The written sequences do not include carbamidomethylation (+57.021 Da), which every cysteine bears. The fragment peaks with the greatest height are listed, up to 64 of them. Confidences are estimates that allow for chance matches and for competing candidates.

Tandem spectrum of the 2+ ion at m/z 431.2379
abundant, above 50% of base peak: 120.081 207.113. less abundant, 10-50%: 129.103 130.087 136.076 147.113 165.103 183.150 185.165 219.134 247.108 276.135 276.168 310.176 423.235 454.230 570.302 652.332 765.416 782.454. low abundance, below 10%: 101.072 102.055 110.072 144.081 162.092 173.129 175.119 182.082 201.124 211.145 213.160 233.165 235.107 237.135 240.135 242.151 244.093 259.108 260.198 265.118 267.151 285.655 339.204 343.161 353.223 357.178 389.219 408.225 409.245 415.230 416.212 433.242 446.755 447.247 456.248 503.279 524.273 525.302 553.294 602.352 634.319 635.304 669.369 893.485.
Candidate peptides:
- KADLEGTK - 0.20
- SIQTDGIK - 0.15
More than one sequence is compatible with the scan.
Peak identities (top candidate):
| m/z | ion |
|---|---|
| 147.113 | y1 |
| 129.103 | y1-H2O |
| 130.087 | y1-NH3 |
| 416.212 | y4-H2O |
| 102.055 | E immonium |

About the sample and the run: Proteins were subjected to digestion with trypsin. Which fragmentation method? HCD.